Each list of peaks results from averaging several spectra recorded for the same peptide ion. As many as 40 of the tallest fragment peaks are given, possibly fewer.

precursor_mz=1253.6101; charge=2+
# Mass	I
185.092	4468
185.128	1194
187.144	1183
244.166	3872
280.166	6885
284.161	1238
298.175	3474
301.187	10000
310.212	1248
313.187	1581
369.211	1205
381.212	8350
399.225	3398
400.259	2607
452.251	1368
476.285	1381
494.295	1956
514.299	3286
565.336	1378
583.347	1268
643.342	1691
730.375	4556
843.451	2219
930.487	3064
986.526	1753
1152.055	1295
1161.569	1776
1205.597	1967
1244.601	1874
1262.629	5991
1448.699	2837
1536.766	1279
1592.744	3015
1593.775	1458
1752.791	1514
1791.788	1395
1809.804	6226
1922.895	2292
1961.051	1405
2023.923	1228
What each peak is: y2 +PK = 244.166; y3 +G = 301.187; y4 +V = 400.259; y5 +N = 514.299; y6 +E = 643.342; y7 +S = 730.375; y8 +I = 843.451; y9 +S = 930.487; y22 2+ = 1161.569; b2 +LA = 185.128; b4 +PS = 369.211; b6 +LT = 583.347; y3-NH3 = 284.161; b6-H2O = 565.336; parent-H2O 2+ = 1244.601; internal-PSL-H2O = 280.166; internal-PSL = 298.175; internal-PSLT = 399.225
Ranked matches:
1. LAPSLTLGCGSWGGN(hex)SISENVGPK (high, 99%)
Elemental formula: C107H172N28O39S; Monoisotopic mass: 2505.2057 Da; Matched intensity: 50%; Bonds covered: 11 of 23

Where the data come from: The analysed material came from Escherichia coli. Precursor fragmentation: HCD.